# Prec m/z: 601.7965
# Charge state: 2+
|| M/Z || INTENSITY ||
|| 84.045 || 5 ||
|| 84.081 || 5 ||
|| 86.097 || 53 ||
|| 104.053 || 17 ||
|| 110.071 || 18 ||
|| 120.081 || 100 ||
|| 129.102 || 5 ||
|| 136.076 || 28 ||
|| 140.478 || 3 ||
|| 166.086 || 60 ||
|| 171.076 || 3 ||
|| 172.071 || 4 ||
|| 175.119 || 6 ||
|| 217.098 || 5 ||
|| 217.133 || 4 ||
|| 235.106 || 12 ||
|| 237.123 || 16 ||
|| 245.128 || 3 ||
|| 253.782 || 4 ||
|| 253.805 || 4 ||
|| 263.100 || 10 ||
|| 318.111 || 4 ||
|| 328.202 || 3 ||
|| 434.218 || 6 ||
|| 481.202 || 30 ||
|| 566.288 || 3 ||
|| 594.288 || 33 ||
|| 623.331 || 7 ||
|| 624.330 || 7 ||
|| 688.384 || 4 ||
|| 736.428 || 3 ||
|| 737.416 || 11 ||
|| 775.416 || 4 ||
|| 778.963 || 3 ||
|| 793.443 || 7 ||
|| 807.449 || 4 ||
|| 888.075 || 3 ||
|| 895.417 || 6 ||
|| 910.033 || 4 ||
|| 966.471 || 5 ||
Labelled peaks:
ion	m/z
y1 +F	166.086
y2 +A	237.123
b4	481.202
b5 +L	594.288
b9	966.471
immonium L/I	86.097
immonium H	110.071
immonium F	120.081
Putative peptide: DDIHLPGFAAF - 0.99
Molecular formula: C57H79N13O16 | Calculated monoisotopic mass: 1201.5768 Da | Precursor mass error: +1.4 ppm | Matched intensity: 62% | Bond coverage: 4 of 10 | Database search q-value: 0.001 | Protein match: Ferritin (NEMVEDRAFT_v1g208427, A7S8I5) | Position in protein: 117-127 | Order not fixed by the main ion series: D1-H4, P6-A9

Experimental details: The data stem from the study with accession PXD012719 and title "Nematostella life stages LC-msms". The biological source of the sample is Nematostella vectensis. The proteins had been digested by trypsin. MS/MS acquired on Q Exactive. Note that fragments of known charge are reported as if singly charged.